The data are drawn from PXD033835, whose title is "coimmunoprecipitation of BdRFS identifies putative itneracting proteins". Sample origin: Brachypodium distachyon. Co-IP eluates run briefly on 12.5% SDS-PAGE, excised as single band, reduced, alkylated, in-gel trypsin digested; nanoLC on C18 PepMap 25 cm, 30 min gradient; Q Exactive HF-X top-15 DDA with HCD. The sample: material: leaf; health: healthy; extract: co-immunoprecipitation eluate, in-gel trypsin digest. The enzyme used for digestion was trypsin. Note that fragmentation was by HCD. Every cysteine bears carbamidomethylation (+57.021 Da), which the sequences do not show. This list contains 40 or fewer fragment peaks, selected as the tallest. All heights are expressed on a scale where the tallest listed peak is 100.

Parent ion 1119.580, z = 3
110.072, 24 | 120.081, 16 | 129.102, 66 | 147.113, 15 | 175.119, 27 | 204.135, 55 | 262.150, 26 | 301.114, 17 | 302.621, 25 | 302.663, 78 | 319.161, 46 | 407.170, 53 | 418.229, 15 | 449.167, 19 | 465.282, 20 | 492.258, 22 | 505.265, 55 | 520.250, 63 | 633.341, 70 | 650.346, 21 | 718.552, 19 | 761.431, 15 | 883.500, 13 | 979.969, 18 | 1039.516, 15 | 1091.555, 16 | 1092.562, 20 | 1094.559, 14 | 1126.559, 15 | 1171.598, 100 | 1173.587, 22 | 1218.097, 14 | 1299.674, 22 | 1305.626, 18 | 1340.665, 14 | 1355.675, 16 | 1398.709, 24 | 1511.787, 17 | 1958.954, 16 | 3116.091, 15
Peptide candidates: {"(-17.03)-QASHLLKYDSTLGIFDADVKPVGDNAISVDGK": "fairly confident, 90%"}
Chemical formula: C149H234N38O50; Matched intensity: 67%; Cleavages seen: 15 of 31; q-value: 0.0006; From protein: Glyceraldehyde-3-phosphate dehydrogenase (LOC100846055, A0A0Q3GPX9); Residues: 116-147; Precursor neutral mass: 3355.718 Da
Peak assignments: 110.072 imm H; 120.081 imm F; 129.102 y1-H2O; 147.113 y1; 204.135 y2; 301.114 internal DNA; 319.161 y3; 407.170 b4; 418.229 y4; 449.167 internal FDAD; 492.258 a5; 505.265 y5; 520.250 b5; 633.341 b6; 650.346 y13++; 761.431 b7; 979.969 b18++; 1039.516 b9; 1126.559 b10; 1171.598 y12; 1299.674 y13; 1340.665 b12; 1958.954 b18